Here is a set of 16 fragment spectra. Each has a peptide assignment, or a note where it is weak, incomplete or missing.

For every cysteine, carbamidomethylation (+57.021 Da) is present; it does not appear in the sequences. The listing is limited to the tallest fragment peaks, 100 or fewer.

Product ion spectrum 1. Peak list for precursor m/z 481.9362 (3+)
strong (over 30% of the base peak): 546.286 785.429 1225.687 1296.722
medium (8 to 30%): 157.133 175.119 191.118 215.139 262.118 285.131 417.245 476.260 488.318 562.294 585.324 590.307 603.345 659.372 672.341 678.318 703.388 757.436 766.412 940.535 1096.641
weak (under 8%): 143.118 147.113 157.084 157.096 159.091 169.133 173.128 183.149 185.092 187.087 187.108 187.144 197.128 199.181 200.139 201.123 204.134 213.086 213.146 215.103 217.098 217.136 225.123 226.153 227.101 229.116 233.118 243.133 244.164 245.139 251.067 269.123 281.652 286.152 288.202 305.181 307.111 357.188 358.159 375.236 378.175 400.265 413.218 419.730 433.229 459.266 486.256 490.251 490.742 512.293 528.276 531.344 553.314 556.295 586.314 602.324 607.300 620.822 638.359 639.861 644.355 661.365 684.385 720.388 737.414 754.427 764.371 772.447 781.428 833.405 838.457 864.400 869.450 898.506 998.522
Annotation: {"y1+ +R": 175.119, "y3+ +LE": 417.245, "y4+ +E": 546.286, "y5+ +L": 659.372, "y6+ +L": 772.447, "y8+ +PA": 940.535, "y9+ +R": 1096.641, "y10+ +E": 1225.687, "y11+ +A": 1296.722, "b6+": 672.341, "b7+ +L": 785.429, "b8+ +L": 898.506, "y2-H2O+": 286.152, "y4-H2O+": 528.276, "y11-H2O++": 639.861, "a2+": 191.118, "a7+": 757.436, "p-NH3+++": 476.260, "int(LE-CO)": 215.139, "int(LE-H2O)": 225.123, "int(LE)": 243.133, "int(AER)": 357.188}
Proposed peptide: FAERPALLELER
Confidence: 99%
Taxon: Homo sapiens

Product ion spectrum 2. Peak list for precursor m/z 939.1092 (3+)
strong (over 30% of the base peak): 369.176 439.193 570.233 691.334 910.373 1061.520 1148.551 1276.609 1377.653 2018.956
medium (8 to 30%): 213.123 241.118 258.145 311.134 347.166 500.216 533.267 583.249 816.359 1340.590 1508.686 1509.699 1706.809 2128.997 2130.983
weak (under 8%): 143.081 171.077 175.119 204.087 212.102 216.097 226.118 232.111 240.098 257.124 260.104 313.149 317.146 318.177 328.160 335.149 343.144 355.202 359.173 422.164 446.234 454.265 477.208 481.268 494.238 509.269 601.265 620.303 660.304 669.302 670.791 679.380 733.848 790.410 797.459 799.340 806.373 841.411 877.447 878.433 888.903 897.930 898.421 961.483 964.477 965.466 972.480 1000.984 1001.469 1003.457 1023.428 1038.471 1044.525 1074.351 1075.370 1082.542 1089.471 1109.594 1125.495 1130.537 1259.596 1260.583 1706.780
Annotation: {"y3+ +NGK": 318.177, "y8+": 910.373, "y9+ +K": 1038.471, "y10+ +S": 1125.495, "y12+ +SQ": 1340.590, "y12++": 670.791, "y16+": 1706.809, "y19+ +PQS": 2018.956, "b3+ +[-17.0265]-QAQ": 311.134, "b4+ +Q": 439.193, "b5+ +M": 570.233, "b6+ +V": 669.302, "y19-H2O++": 1000.984, "y19-NH3++": 1001.469, "y20-H2O+": 2128.997, "b4-NH3+": 422.164, "int(AVS)": 258.145, "int(PQS)": 313.149, "int(AQQ)": 328.160, "int(QMV)": 359.173, "int(PVAVS)": 454.265, "int(PQSPV)": 509.269}
Proposed peptide: [-17.0265]-QAQQMVQPQSPVAVSQSKPGCYDNGK
Confidence: 90%
Taxon: Homo sapiens

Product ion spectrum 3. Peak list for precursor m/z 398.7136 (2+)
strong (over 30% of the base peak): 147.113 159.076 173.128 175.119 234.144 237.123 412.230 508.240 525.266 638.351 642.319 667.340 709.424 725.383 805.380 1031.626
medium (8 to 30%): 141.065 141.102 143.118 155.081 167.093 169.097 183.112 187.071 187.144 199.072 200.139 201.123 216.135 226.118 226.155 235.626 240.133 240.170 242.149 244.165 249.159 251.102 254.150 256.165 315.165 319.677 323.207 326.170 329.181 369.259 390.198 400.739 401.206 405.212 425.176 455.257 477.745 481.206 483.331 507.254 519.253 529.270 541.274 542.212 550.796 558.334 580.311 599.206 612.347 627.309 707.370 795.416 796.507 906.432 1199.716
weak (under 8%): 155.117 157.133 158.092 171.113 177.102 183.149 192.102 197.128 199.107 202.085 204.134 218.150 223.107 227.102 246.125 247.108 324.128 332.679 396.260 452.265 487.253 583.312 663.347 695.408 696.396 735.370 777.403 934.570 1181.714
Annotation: {"y1+ +K": 147.113, "y2+ +S": 234.144, "y4+ +QY": 525.266, "y5+ +I": 638.351, "y5++": 319.677, "y6+ +S": 725.383, "b2+ +AS": 159.076, "y2-H2O+": 216.135, "y4-H2O+": 507.254, "y4-NH3+": 508.240, "y6-H2O+": 707.370, "b2-H2O+": 141.065, "b3-H2O+": 254.150, "a3+": 244.165, "p-NH3++": 390.198, "int(SIQ)": 329.181, "int(IQY)": 405.212}
Proposed peptide: ASIQYSK
Confidence: 98%
Taxon: Homo sapiens

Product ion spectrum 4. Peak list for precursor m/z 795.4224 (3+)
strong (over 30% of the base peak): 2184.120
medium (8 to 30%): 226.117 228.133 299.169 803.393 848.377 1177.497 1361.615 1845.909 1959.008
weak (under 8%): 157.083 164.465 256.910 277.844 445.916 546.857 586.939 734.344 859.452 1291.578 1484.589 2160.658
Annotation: {"y16++": 859.452, "y17+ +Q": 1845.909, "y18+ +I": 1959.008, "y20+ +PQ": 2184.120, "int(PQ)": 226.117}
Proposed peptide: ISPQIQLSGQTEQTQKAGEGKR
Confidence: 60%

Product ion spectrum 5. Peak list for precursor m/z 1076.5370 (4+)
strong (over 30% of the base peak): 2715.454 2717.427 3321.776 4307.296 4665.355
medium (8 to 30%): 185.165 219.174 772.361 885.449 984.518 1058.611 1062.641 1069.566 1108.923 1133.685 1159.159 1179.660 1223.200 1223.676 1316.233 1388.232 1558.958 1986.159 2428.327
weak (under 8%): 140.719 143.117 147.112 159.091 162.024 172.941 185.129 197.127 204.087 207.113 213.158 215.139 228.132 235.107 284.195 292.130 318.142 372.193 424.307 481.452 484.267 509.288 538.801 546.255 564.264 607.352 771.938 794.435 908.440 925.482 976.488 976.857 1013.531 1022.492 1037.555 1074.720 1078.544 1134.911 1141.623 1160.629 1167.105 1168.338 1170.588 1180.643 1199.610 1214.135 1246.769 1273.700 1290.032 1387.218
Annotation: {"y1+ +K": 147.112, "y9+": 1062.641, "y10+ +A": 1133.685, "y11+ +I": 1246.769, "y14+ +AQL": 1558.958, "y18+": 1986.159, "y21++ +TTE": 1159.159, "y22++ +Q": 1223.200, "y24++ +SV": 1316.233, "b2+ +SF": 235.107, "b5+ +TLD": 564.264, "y22-NH3+": 2428.327, "b3-H2O+": 318.142, "b5-H2O+": 546.255, "a2+": 207.113, "int(AGY)": 292.130}
Proposed peptide: SFTLDFGDYQDGYYSVQTTEGEQIAQLIAGYIDIILKK
Confidence: 90%
Taxon: Homo sapiens

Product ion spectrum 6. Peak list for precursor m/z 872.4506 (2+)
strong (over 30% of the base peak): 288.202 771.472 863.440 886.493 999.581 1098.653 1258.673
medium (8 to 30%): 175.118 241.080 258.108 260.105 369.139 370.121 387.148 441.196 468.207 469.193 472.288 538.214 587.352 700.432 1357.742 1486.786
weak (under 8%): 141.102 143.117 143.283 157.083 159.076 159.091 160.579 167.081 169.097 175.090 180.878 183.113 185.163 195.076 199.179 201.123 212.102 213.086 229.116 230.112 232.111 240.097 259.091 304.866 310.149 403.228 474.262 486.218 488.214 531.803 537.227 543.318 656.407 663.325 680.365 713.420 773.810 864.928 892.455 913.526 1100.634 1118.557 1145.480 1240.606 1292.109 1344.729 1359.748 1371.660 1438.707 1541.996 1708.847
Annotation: {"y1+ +R": 175.118, "y2+ +I": 288.202, "y3+ +D": 403.228, "y4+ +A": 474.262, "y5+ +L": 587.352, "y6+ +L": 700.432, "y7+ +A": 771.472, "y8+ +D": 886.493, "y9+ +I": 999.581, "y10+ +V": 1098.653, "y11+ +C": 1258.673, "y12+ +V": 1357.742, "y13+ +E": 1486.786, "b2+ +QE": 258.108, "b3+ +E": 387.148, "b4+ +V": 486.218, "b2-H2O+": 240.097, "b2-NH3+": 241.080, "b3-H2O+": 369.139, "b3-NH3+": 370.121, "b4-H2O+": 468.207, "b4-NH3+": 469.193, "a2+": 230.112, "p-H2O++": 863.440, "int(EV-CO)": 201.123, "int(EV)": 229.116, "int(VC-CO)": 232.111, "int(EE)": 259.091, "int(VC)": 260.105, "int(EVCV)": 488.214}
Proposed peptide: QEEVCVIDALLADIR
Confidence: 99%
Taxon: Homo sapiens

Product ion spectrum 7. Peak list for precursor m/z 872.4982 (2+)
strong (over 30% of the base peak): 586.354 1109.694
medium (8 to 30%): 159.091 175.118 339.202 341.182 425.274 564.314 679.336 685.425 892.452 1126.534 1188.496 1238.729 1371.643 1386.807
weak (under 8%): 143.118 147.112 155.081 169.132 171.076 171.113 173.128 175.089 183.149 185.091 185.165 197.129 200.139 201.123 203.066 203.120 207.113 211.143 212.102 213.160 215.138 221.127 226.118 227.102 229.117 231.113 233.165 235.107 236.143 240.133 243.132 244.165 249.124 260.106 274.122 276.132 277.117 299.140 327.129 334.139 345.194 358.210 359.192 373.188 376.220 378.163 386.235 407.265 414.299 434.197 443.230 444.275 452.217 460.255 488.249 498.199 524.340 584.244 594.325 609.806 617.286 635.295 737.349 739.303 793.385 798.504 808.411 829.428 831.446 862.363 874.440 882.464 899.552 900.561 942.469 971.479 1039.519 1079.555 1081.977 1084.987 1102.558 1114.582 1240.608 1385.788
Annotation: {"y1+ +K": 147.112, "y3+ +QT": 376.220, "y5+ +PI": 586.354, "y6+ +V": 685.425, "y7+ +L": 798.504, "y8+ +T": 899.552, "y10+ +PL": 1109.694, "y11+ +E": 1238.729, "y12+ +F": 1385.788, "b4+": 359.192, "b6+ +FE": 635.295, "y3-H2O+": 358.210, "b3-H2O+": 240.133, "b4-H2O+": 341.182, "b5-H2O+": 488.249, "b6-H2O+": 617.286, "int(VP-CO)": 169.132, "int(SL-CO)": 173.128, "int(PL-CO)": 183.149, "int(LV-CO)": 185.165, "int(VP)": 197.129, "int(SL)": 201.123, "int(PL)": 211.143, "int(LV)": 213.160, "int(LT)": 215.138, "int(TF-CO)": 221.127, "int(EP)": 227.102, "int(TF-H2O)": 231.113, "int(TF)": 249.124, "int(FE)": 277.117, "int(PIQ)": 339.202, "int(TFE)": 378.163, "int(PLTL)": 425.274, "int(PLTLV)": 524.340}
Proposed peptide: GSLTFEPLTLVPIQTK
Confidence: 99%
Taxon: Homo sapiens

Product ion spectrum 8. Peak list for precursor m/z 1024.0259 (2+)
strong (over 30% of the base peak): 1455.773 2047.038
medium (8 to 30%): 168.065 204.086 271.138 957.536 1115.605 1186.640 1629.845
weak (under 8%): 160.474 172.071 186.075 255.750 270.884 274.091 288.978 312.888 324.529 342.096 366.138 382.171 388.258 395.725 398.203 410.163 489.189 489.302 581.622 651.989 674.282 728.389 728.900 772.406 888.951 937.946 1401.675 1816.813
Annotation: {"y4+": 388.258, "y5+ +T": 489.302, "y9+": 957.536, "y11+ +GT": 1115.605, "y12+ +A": 1186.640, "y15+ +PTA": 1455.773, "y15++": 728.389, "y17+ +SS": 1629.845, "y18++ +F": 888.951, "b2+ +GN": 172.071, "b3+ +V": 271.138, "p+": 2047.038, "int(PTAAG)": 398.203}
Proposed peptide: GNVFSSPTAAGTPNKETAGLK
Confidence: 90%
Taxon: Homo sapiens

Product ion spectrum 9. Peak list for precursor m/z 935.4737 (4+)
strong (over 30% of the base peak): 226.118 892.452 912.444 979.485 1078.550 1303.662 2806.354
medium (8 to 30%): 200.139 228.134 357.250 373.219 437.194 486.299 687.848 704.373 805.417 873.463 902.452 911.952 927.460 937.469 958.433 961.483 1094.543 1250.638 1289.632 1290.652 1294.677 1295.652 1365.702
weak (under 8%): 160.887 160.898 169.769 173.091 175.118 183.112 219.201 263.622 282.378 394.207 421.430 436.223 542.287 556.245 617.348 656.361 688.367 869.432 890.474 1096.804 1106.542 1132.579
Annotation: {"y1+ +R": 175.118, "y3+ +TP": 373.219, "y4+ +I": 486.299, "y5+ +M": 617.348, "y6+ +S": 704.373, "y7+ +T": 805.417, "y8+ +S": 892.452, "y9+ +S": 979.485, "y10+ +V": 1078.550, "y12+ +PQ": 1303.662, "y13++ +A": 687.848, "b9+": 958.433, "y7-H2O++": 394.207, "y9-H2O+": 961.483, "y24-NH3++": 1290.652, "a2+": 173.091, "int(NL-CO)": 200.139, "int(PQ)": 226.118, "int(NL)": 228.134}
Proposed peptide: EATDELDALLASLTENLIDHTVAPQVSSTSMITPR
Confidence: 90%
Taxon: Homo sapiens

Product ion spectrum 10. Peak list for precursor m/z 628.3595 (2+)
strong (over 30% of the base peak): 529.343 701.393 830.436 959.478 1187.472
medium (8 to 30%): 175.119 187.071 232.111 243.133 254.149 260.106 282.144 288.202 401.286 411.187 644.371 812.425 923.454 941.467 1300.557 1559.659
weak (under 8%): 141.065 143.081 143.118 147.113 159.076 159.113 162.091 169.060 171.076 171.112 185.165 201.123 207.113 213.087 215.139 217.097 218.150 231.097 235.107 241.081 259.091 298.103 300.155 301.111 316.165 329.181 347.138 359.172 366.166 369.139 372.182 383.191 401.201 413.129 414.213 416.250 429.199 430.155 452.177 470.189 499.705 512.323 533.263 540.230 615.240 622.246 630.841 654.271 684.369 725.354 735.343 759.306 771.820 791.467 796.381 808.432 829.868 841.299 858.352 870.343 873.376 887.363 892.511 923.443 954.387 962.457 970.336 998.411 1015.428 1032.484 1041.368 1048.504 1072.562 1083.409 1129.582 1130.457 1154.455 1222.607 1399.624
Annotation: {"y1+ +R": 175.119, "y2+ +L": 288.202, "y3+ +I": 401.286, "y4+ +Q": 529.343, "y5+ +D": 644.371, "y6+ +G": 701.393, "b2+ +EG": 187.071, "b3+ +L": 300.155, "y4-NH3+": 512.323, "y6-NH3+": 684.369, "b2-H2O+": 169.060, "b3-H2O+": 282.144, "a2+": 159.076}
Proposed peptide: EGLRVGDQILR
Confidence: 99%
Taxon: Homo sapiens

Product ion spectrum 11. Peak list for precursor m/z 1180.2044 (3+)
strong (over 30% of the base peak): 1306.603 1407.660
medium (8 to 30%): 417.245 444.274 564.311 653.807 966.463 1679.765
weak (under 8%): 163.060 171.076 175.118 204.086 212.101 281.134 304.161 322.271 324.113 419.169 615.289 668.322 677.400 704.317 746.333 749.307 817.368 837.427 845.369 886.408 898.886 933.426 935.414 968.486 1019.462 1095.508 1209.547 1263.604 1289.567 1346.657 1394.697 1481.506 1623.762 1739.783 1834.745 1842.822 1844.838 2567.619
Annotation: {"y1+ +R": 175.118, "y2+ +E": 304.161, "y3+ +L": 417.245, "y4+ +F": 564.311, "y5+ +L": 677.400, "y6+ +C": 837.427, "y7+ +E": 966.463, "y8+ +E": 1095.508, "y9+ +N": 1209.547, "y10+ +P": 1306.603, "y10++": 653.807, "y11+ +T": 1407.660, "y14+ +GSQ": 1679.765, "y15+ +Y": 1842.822, "b4+": 419.169, "y10-NH3+": 1289.567, "b2-H2O+": 171.076, "b7-H2O+": 749.307, "b9-H2O+": 933.426, "int(PN)": 212.101}
Proposed peptide: STETGQYLAMDTDGLLYGSQTPNEECLFLER
Confidence: 90%
Taxon: Homo sapiens

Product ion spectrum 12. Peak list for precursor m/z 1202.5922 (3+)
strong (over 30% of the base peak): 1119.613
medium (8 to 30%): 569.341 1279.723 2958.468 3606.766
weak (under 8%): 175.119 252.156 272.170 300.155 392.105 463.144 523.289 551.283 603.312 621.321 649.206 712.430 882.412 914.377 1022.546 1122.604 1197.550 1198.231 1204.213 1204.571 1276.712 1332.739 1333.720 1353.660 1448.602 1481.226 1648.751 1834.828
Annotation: {"y1+ +R": 175.119, "y5+": 569.341, "y9+": 1022.546, "y10+ +P": 1119.613, "y13+ +GGV": 1332.739, "b6+": 621.321, "b15+": 1648.751, "b17+ +DA": 1834.828, "b6-H2O+": 603.312, "int(LAD)": 300.155, "int(PPDQL)": 551.283}
Proposed peptide: ATVYSVEQDNDLELADAYYLGGVPPDQLPPSLR
Confidence: 90%
Taxon: Homo sapiens

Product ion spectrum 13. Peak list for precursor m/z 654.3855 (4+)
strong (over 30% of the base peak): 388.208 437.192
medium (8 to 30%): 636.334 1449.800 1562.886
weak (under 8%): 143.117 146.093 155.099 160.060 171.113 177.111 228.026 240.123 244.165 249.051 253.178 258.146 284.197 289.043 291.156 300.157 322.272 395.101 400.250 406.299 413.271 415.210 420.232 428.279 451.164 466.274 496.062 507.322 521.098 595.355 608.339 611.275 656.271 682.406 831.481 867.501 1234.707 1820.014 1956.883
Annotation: {"y2+ +PK": 244.165, "y5+ +THL": 595.355, "y11+": 1234.707, "y13+ +SQ": 1449.800, "y14+ +L": 1562.886, "y15++ +V": 831.481, "y17+ +SA": 1820.014, "b2+ +GL": 171.113, "b3+ +L": 284.197, "b7+": 682.406, "a2+": 143.117}
Proposed peptide: GLLVGEILSAVLSQEGINILTHLPK
Confidence: 90%
Taxon: Homo sapiens

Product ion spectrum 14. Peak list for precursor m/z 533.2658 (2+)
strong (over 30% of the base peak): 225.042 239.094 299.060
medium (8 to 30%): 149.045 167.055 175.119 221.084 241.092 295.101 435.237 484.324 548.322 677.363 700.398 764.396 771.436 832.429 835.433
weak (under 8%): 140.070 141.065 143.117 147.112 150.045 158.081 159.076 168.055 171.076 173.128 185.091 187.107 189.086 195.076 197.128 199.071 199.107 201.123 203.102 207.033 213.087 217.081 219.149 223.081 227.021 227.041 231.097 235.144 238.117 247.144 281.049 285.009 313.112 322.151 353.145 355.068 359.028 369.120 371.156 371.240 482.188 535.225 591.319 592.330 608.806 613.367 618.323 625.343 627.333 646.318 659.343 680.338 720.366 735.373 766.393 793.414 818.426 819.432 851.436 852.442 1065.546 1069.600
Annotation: {"y1+ +R": 175.119, "y2+ +M[+15.9949]": 322.151, "y3+ +L": 435.237, "y4+ +L": 548.322, "y5+ +E": 677.363, "y6+ +S": 764.396, "y7+ +A": 835.433, "b2+ +ET": 231.097, "y3-CH4SO+": 371.240, "y4-CH4SO+": 484.324, "y5-CH4SO+": 613.367, "y6-CH4SO+": 700.398, "y7-CH4SO+": 771.436, "b2-H2O+": 213.087, "b4-H2O+": 371.156, "a2+": 203.102}
Proposed peptide: ETASELLM[+15.9949]R
Confidence: 90%
Taxon: Homo sapiens

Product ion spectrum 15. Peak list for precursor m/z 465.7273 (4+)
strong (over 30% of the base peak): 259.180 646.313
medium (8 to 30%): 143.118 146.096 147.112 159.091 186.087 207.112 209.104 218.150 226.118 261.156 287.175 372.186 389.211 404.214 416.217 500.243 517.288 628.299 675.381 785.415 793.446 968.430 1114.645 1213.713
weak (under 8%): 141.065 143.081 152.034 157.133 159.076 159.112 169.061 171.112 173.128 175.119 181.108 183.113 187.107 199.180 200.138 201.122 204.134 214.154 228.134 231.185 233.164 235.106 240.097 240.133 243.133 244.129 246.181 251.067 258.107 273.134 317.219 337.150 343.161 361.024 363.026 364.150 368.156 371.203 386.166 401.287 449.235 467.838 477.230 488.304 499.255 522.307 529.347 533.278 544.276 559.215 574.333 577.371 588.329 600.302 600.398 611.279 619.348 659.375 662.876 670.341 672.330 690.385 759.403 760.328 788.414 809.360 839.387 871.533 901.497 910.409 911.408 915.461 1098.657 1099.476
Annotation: {"y1+ +K": 147.112, "y2+ +V": 246.181, "y4+ +IE": 488.304, "y5+ +M": 619.348, "y6+ +A": 690.385, "b2+ +HA": 209.104, "b7+": 628.299, "b8++ +G": 343.161, "b10+ +PG": 839.387, "b11+ +E": 968.430, "b12+ +M": 1099.476, "a2+": 181.108, "a7+": 600.302}
Proposed peptide: HAPGAHGGPGEMAAMIEVK
Confidence: 90%
Taxon: Homo sapiens

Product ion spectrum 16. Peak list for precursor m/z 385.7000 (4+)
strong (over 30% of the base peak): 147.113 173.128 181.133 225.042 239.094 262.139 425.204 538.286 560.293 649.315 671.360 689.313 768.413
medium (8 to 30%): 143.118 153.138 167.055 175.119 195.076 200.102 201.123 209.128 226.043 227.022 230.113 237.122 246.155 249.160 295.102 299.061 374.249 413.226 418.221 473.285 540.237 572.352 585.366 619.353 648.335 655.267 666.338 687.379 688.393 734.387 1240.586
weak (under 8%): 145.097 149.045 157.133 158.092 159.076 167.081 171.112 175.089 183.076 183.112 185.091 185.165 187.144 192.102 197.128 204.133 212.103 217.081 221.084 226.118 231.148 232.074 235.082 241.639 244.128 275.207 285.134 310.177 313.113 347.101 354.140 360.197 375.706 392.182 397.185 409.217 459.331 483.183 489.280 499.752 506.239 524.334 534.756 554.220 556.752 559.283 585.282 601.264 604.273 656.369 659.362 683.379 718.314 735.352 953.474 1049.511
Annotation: {"y1+ +K": 147.113, "y3+ +AR": 374.249, "y4+ +D": 489.280, "y6+ +PT": 687.379, "y8+ +HE": 953.474, "y9++ +D": 534.756, "y10++ +T": 585.282, "y11+ +A": 1240.586, "b2+ +SI": 201.123, "b2-H2O+": 183.112, "a2+": 173.128}
Proposed peptide: SIVATDHEPTDARK
Confidence: 90%
Taxon: Homo sapiens

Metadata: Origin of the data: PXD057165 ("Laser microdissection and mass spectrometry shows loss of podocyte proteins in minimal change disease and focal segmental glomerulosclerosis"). Species: Homo sapiens. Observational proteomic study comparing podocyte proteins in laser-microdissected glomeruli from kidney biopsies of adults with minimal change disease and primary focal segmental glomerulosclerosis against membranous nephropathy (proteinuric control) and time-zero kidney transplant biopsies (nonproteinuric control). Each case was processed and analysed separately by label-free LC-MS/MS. The protein sample was treated with trypsin for digestion. These spectra were measured on Q Exactive.